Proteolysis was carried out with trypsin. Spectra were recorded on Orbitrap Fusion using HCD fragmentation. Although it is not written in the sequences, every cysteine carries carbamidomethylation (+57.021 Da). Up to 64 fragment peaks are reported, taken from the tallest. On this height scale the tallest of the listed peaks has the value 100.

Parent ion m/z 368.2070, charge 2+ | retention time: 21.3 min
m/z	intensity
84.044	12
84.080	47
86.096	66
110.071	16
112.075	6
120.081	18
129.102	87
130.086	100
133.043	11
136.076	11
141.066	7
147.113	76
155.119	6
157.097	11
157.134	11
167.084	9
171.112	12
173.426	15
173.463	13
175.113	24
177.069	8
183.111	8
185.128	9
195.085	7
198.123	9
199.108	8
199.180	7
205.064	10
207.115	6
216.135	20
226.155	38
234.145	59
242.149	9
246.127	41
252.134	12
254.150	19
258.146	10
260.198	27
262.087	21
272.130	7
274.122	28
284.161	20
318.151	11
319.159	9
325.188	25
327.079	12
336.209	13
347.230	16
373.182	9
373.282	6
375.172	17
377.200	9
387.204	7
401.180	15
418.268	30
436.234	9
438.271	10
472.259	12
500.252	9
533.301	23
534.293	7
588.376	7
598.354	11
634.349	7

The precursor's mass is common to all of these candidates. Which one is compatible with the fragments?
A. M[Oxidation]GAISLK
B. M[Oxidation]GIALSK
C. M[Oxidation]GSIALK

B fits best. A count of matched b and y ions gives 5 for A, 7 for B and 4 for C.

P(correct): 99%
Explained peaks:
147.113	y1
234.145	y2
347.230	y3
418.268	y4
588.376	y6
205.064	b2
318.151	b3
129.102	y1-H2O
130.086	y1-NH3
216.135	y2-H2O
141.066	b2-CH4SO
254.150	b3-CH4SO
325.188	b4-CH4SO
438.271	b5-CH4SO
177.069	a2
336.209	prec-CH4SO 2+
242.149	internal GIA
84.080	imm K-NH3
86.096	imm L/I